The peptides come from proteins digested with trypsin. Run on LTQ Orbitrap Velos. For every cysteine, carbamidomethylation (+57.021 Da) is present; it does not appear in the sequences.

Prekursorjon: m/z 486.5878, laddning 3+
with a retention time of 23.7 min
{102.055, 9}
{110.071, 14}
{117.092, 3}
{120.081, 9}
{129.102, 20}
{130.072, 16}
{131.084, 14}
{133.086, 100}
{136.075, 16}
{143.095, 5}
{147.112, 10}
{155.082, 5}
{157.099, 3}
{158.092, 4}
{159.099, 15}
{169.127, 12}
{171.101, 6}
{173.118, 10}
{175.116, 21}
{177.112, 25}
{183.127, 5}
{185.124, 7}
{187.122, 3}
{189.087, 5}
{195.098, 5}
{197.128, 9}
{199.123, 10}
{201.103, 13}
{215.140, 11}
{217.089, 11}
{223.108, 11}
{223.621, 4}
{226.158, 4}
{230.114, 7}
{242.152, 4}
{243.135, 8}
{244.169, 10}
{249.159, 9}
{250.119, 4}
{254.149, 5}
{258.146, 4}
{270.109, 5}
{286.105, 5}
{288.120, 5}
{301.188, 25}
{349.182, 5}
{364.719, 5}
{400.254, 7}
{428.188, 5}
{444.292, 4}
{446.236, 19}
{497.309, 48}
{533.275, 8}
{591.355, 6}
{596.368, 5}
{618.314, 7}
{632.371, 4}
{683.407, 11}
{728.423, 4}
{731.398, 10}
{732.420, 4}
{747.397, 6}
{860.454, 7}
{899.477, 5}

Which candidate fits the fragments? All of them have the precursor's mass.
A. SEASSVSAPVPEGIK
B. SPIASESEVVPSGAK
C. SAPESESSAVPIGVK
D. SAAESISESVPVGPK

SAAESISESVPVGPK, listed as D. How many b and y ions does each candidate match? 2 for A, 1 for B, 1 for C and 10 for D.

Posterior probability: 0.99
Matched peaks: 497.31 [y5], 301.19 [y3], 129.10 [y1-H2O], 683.41 [y7], 244.17 [y2], 147.11 [y1], 249.16 [y5^2], 102.06 [imm. E], 230.11 [b3], 400.25 [y4], 899.48 [y9], 288.12 [AES internal], 270.11 [AES-H2O internal], 254.15 [PVG internal], 596.37 [y6]